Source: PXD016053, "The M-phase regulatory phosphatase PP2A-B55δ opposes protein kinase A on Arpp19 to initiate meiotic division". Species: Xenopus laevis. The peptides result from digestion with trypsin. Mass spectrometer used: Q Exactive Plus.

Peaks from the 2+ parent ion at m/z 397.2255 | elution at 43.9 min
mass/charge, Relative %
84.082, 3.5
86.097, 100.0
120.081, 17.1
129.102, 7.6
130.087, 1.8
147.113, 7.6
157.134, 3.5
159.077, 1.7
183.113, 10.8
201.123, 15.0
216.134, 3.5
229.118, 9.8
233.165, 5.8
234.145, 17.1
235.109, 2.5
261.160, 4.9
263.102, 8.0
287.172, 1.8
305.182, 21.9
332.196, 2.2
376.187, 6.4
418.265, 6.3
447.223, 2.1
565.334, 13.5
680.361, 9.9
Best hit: LDFIASK
Match probability: 0.99
Elemental formula: C37H60N8O11
Mass error: -2.1 ppm
Termini: one end was not made by the enzyme
Peak labels:
ion	m/z
y1	147.113
y2	234.145
y3	305.182
y4	418.265
y5	565.334
y6	680.361
b2	229.118
b3	376.187
y1-H2O	129.102
y1-NH3	130.087
y2-H2O	216.134
y3-H2O	287.172
a2	201.123
int. AS	159.077
int. FI-CO	233.165
int. DF-CO	235.109
int. FI	261.160
int. DF	263.102
int. FIA	332.196
int. DFIA	447.223
imm K-NH3	84.082
imm L/I	86.097
imm F	120.081